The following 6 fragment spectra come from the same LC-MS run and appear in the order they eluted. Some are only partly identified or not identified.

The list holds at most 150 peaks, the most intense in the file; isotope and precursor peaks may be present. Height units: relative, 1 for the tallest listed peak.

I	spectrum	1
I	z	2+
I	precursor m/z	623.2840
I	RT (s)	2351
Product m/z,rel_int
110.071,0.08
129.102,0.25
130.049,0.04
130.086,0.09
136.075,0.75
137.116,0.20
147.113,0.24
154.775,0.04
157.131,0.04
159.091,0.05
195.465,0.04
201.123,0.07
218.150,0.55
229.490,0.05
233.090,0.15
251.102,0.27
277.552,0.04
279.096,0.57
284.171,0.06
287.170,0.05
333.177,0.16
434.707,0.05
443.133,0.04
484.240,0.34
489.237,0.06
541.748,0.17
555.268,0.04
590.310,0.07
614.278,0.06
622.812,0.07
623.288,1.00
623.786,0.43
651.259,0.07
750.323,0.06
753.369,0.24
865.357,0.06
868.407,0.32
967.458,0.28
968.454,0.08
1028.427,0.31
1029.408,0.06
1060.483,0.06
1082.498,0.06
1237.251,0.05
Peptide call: YDVDYEKN[Deamidated]AK (0.99)
Mods: deamidation on N8
Mass error: -2.1 ppm
Species: Homo sapiens
Observed mass: 1244.553 Da
Marked peaks: 129.102 is y1-18 | 130.086 is y1-17 | 136.075 is imm Y | 147.113 is y1 | 201.123 is y2-17 | 218.150 is y2 | 251.102 is a2 | 279.096 is b2 | 333.177 is y3 | 434.707 is y7^2 | 484.240 is y8^2 | 541.748 is y9^2 | 590.310 is y5 | 614.278 is precursor-18^2 | 623.288 is precursor^2 | 623.786 is precursor^2 13C | 753.369 is y6 | 868.407 is y7 | 967.458 is y8 | 968.454 is y8 13C | 1028.427 is b8 | 1082.498 is y9

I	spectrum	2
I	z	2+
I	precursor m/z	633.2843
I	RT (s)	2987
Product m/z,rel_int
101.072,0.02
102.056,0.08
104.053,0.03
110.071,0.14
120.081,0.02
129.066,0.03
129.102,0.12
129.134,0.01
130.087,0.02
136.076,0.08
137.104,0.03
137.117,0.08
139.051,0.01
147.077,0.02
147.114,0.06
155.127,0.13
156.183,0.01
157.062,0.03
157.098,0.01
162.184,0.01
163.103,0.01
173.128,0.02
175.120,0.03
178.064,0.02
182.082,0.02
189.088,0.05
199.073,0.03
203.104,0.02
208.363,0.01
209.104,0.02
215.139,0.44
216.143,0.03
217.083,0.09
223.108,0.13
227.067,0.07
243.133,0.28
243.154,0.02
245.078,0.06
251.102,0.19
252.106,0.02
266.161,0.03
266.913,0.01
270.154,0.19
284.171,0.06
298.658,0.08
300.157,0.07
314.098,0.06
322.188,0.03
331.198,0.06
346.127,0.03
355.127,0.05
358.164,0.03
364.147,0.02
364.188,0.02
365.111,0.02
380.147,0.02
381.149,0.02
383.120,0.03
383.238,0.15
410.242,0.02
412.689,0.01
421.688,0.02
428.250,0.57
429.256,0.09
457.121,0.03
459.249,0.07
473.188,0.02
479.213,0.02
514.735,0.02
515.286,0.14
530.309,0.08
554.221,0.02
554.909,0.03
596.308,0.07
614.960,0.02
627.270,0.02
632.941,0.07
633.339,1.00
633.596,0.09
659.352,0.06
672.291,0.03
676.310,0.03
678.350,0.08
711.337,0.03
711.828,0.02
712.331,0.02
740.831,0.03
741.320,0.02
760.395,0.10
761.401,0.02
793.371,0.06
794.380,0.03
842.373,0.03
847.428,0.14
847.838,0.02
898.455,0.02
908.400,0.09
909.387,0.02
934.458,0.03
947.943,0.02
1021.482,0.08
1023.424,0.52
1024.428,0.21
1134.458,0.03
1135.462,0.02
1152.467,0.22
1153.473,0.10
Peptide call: IEDDDYSPPSK (0.90)
Mods: none
Mass error: +6.4 ppm
Species: Homo sapiens
Observed mass: 1264.554 Da
Marked peaks: 102.056 is imm E | 129.102 is y1-18 | 130.087 is y1-17 | 136.076 is imm Y | 147.114 is y1 | 215.139 is a2 | 216.143 is a2 13C | 217.083 is int ED-28 | 223.108 is int YS-28 | 227.067 is int ED-18 | 243.133 is b2 | 245.078 is int ED | 251.102 is int YS | 252.106 is int YS 13C | 331.198 is y3 | 358.164 is b3 | 410.242 is y4-18 | 428.250 is y4 | 429.256 is y4 13C | 473.188 is b4 | 515.286 is y5 | 678.350 is y6 | 793.371 is y7 | 794.380 is y7 13C | 908.400 is y8 | 1023.424 is y9 | 1024.428 is y9 13C | 1134.458 is y10-18 | 1135.462 is y10-18 13C | 1152.467 is y10 | 1153.473 is y10 13C

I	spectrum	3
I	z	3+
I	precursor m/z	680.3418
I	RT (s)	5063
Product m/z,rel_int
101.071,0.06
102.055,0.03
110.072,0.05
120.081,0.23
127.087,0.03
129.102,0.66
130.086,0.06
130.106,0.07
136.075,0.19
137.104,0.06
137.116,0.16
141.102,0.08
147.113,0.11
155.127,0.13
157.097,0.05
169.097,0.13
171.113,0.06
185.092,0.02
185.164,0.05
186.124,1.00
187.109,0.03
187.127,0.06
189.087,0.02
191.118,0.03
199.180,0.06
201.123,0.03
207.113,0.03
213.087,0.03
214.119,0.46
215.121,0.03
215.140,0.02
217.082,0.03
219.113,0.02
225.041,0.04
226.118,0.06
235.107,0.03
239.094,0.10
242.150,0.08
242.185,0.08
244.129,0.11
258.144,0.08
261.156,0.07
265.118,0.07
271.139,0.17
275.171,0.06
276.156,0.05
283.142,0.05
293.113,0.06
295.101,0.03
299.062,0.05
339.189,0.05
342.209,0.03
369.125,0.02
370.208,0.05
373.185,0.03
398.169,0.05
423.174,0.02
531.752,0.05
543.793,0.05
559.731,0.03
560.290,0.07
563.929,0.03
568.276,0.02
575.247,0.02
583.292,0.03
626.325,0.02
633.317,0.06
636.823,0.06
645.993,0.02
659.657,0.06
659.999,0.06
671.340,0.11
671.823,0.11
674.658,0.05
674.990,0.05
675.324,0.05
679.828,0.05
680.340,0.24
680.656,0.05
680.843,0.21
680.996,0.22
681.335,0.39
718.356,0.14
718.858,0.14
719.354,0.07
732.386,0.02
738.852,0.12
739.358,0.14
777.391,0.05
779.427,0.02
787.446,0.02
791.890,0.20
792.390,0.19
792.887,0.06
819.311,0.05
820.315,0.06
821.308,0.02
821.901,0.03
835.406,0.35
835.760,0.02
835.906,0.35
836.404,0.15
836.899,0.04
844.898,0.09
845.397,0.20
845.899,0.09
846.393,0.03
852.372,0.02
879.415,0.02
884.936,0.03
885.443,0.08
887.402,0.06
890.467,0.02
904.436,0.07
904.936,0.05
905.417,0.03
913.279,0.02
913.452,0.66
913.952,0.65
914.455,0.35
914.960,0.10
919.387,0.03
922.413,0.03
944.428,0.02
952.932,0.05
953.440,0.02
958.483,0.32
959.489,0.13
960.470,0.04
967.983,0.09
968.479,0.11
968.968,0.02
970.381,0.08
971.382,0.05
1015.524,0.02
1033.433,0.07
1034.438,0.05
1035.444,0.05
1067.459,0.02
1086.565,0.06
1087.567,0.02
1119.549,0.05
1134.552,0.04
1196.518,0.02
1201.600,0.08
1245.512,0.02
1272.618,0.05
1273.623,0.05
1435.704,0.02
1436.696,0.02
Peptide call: RGGVSFDSVAYYYSQLVK (0.45); GRQGSGARPGLPEKEENEK (0.10); something unlisted (0.45)
Observed mass: 2038.004 Da
Marked peaks, assuming the first: 101.071 is imm Q | 120.081 is imm F | 129.102 is y1-18 | 130.086 is y1-17 | 130.106 is y1-18 13C | 136.075 is imm Y | 147.113 is y1 | 214.119 is int GGV | 215.121 is int GGV 13C | 226.118 is int GVS-18 | 244.129 is int GVS | 258.144 is int SVA | 398.169 is int AYY | 680.340 is precursor^3 | 718.356 is y12^2 | 718.858 is y12^2 13C | 719.354 is y12^2 13C2 | 791.890 is y13^2 | 792.390 is y13^2 13C | 792.887 is y13^2 13C2 | 835.406 is y14^2 | 835.906 is y14^2 13C | 836.404 is y14^2 13C2 | 836.899 is y14^2 13C3 | 884.936 is y15^2 | 913.452 is y16^2 | 913.952 is y16^2 13C | 914.455 is y16^2 13C2 | 914.960 is y16^2 13C3 | 1435.704 is y12 | 1436.696 is y12 13C

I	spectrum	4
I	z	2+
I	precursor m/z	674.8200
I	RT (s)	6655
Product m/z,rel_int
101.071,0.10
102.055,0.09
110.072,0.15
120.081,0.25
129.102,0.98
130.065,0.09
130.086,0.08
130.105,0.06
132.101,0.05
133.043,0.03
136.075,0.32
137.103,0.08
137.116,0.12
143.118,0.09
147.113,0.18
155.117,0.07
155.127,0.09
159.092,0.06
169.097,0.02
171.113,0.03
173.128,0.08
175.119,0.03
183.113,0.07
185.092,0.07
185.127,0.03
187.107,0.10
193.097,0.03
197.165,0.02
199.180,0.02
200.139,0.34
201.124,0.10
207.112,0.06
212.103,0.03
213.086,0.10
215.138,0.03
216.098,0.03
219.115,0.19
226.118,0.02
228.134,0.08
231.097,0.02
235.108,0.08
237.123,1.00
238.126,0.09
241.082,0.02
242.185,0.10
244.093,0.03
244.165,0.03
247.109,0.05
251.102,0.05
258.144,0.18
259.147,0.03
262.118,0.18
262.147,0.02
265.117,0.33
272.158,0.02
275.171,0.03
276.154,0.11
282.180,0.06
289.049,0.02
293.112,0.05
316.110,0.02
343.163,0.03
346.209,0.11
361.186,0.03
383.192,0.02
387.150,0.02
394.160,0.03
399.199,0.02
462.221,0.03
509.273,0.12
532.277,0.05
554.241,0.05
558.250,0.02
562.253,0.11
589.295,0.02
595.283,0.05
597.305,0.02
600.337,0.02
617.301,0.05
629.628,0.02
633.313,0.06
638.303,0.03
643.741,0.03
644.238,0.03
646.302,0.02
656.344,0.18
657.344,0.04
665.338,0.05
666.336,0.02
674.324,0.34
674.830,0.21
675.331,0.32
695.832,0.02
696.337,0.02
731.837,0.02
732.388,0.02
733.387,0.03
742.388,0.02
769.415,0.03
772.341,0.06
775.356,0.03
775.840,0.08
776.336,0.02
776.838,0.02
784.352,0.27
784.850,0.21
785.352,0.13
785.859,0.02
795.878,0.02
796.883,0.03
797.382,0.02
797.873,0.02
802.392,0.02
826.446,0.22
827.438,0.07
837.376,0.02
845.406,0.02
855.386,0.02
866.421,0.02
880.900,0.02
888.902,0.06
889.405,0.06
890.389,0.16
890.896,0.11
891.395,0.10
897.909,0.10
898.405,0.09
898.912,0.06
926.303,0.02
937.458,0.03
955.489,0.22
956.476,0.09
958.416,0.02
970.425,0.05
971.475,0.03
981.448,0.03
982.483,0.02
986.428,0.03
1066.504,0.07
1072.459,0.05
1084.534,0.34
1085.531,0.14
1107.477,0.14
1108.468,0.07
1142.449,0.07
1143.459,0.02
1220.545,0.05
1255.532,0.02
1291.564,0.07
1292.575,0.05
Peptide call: TYEEGLFYAQK (0.90)
Mods: none
Mass error: -6.8 ppm
Species: Homo sapiens
Observed mass: 1347.625 Da
Marked peaks: 101.071 is imm Q | 102.055 is imm E | 120.081 is imm F | 129.102 is y1-18 | 130.086 is y1-17 | 130.105 is y1-18 13C | 136.075 is imm Y | 147.113 is y1 | 237.123 is a2 | 238.126 is a2 13C | 247.109 is b2-18 | 258.144 is y2-17 | 259.147 is y2-17 13C | 265.117 is b2 | 275.171 is y2 | 346.209 is y3 | 394.160 is b3 | 509.273 is y4 | 656.344 is y5 | 657.344 is y5 13C | 769.415 is y6 | 826.446 is y7 | 955.489 is y8 | 1084.534 is y9 | 1085.531 is y9 13C

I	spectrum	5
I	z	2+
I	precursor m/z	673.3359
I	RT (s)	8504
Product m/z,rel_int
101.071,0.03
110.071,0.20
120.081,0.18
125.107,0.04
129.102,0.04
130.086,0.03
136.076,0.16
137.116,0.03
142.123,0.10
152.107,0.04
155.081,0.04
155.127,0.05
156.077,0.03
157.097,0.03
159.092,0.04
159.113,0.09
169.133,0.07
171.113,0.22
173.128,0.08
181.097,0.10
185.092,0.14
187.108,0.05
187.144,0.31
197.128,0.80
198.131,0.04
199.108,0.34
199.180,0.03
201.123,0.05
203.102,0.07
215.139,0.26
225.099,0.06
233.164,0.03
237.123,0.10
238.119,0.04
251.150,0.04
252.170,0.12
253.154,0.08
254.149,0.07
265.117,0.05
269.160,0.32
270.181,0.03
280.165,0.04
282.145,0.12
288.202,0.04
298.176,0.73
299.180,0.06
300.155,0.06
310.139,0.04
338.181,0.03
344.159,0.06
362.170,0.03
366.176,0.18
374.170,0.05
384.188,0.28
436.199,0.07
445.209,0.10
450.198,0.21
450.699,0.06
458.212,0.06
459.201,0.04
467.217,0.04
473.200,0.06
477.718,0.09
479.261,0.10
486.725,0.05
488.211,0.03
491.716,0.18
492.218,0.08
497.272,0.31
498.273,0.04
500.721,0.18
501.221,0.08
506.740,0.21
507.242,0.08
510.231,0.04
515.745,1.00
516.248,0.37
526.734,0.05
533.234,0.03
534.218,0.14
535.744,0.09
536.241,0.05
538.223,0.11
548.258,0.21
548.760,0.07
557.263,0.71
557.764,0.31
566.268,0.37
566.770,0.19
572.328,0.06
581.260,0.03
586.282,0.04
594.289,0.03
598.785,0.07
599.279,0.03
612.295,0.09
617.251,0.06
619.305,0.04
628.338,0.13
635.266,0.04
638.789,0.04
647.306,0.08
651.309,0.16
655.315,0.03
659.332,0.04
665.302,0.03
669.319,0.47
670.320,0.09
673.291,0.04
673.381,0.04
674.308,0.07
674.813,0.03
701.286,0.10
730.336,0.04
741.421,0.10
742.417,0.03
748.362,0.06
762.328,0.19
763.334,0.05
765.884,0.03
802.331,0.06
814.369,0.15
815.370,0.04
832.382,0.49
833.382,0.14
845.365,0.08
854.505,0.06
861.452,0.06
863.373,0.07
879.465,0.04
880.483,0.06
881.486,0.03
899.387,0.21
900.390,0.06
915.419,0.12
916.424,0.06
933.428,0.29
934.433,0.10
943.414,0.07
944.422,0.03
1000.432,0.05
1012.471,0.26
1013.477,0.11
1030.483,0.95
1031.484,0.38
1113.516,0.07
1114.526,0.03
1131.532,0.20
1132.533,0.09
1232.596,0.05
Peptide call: LTTPTYGDLN[Deamidated]HL (0.99)
Mods: deamidation on N10
Mass error: +0.8 ppm
Observed mass: 1344.657 Da
Marked peaks: 110.071 is imm H | 136.076 is imm Y | 171.113 is int TP-28 | 181.097 is int TP-18 | 185.092 is int TT-18 | 187.144 is a2 | 197.128 is b2-18 | 198.131 is b2-18 13C | 199.108 is int TP | 203.102 is int TT | 215.139 is b2 | 237.123 is int TY-28 | 251.150 is y2-18 | 265.117 is int TY | 269.160 is y2 | 282.145 is int TTP-18 | 298.176 is b3-18 | 299.180 is b3-18 13C | 300.155 is int TTP | 344.159 is int PTY-18 | 362.170 is int PTY | 366.176 is y3-18 | 384.188 is y3 | 458.212 is y8-18^2 | 467.217 is y8^2 | 479.261 is y4-18 | 497.272 is y4 | 498.273 is y4 13C | 506.740 is y9-18^2 | 507.242 is y9-18^2 13C | 515.745 is y9^2 | 516.248 is y9^2 13C | 534.218 is int PTYGD | 557.263 is y10-18^2 | 557.764 is y10-18^2 13C | 566.268 is y10^2 | 566.770 is y10^2 13C | 594.289 is y5-18 | 598.785 is b11-18^2 | 599.279 is b11-17^2 | 612.295 is y5 | 647.306 is int PTYGDL | 651.309 is y6-18 | 669.319 is y6 | 670.320 is y6 13C | 814.369 is y7-18 | 815.370 is y7-18 13C | 832.382 is y7 | 833.382 is y7 13C | 915.419 is y8-18 | 916.424 is y8-18 13C | 933.428 is y8 | 934.433 is y8 13C | 1012.471 is y9-18 | 1013.477 is y9-18 13C | 1030.483 is y9 | 1031.484 is y9 13C | 1113.516 is y10-18 | 1114.526 is y10-18 13C | 1131.532 is y10 | 1132.533 is y10 13C

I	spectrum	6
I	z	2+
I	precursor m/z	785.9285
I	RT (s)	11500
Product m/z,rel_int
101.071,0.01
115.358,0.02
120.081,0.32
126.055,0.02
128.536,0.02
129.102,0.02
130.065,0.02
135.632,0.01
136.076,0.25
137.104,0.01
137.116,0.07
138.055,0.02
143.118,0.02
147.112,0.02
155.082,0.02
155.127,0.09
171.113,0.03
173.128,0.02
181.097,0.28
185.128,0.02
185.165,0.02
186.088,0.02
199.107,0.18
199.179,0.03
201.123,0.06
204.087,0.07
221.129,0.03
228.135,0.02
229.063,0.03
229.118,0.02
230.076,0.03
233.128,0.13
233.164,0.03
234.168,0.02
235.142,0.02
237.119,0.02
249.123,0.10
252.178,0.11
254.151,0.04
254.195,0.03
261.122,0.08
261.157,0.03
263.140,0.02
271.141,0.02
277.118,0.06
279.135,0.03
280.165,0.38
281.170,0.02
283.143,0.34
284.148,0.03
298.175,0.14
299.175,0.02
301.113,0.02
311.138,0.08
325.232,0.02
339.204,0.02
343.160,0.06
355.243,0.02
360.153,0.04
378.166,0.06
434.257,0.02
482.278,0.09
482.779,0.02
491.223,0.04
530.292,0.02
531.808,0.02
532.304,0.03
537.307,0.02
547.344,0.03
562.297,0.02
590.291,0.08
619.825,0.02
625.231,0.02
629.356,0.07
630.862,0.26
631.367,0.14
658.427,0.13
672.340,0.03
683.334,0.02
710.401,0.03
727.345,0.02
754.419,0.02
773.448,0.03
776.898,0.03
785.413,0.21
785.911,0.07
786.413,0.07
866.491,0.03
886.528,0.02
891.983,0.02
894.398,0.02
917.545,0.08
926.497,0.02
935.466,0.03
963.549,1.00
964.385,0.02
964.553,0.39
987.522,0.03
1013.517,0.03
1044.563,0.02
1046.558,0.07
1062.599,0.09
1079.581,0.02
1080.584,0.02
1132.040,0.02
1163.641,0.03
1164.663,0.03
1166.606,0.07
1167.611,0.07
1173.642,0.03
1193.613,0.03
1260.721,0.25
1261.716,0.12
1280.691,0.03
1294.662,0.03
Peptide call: YFPTVPGVYIVSTK (0.99)
Mods: none
Mass error: -1.2 ppm
Species: Homo sapiens
Observed mass: 1569.842 Da
Marked peaks: 120.081 is imm F | 129.102 is y1-18 | 136.076 is imm Y | 147.112 is y1 | 155.082 is int PG | 171.113 is int PT-28 | 173.128 is int TV-28 | 181.097 is int PT-18 | 199.107 is int PT | 201.123 is int TV | 235.142 is int VY-28 | 254.151 is int VPG | 263.140 is int VY | 280.165 is int PTV-18 | 281.170 is int PTV-18 13C | 283.143 is a2 | 284.148 is a2 13C | 298.175 is int PTV | 299.175 is int PTV 13C | 311.138 is b2 | 434.257 is y4 | 482.278 is y9^2 | 482.779 is y9^2 13C | 491.223 is b4-18 | 530.292 is int PGVYI | 531.808 is y10^2 | 547.344 is y5 | 590.291 is b5-18 | 630.862 is y12^2 | 631.367 is y12^2 13C | 710.401 is y6 | 866.491 is y8 | 963.549 is y9 | 964.553 is y9 13C | 1062.599 is y10 | 1163.641 is y11 | 1260.721 is y12 | 1261.716 is y12 13C

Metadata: In terms of species, the sample is from Homo sapiens. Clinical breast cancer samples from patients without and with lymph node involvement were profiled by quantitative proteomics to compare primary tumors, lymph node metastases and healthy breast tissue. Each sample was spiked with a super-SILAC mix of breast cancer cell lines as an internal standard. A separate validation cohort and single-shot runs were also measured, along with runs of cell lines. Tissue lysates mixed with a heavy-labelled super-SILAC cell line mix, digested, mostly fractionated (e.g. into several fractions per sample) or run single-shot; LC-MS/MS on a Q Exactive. Peptide fragmentation: HCD.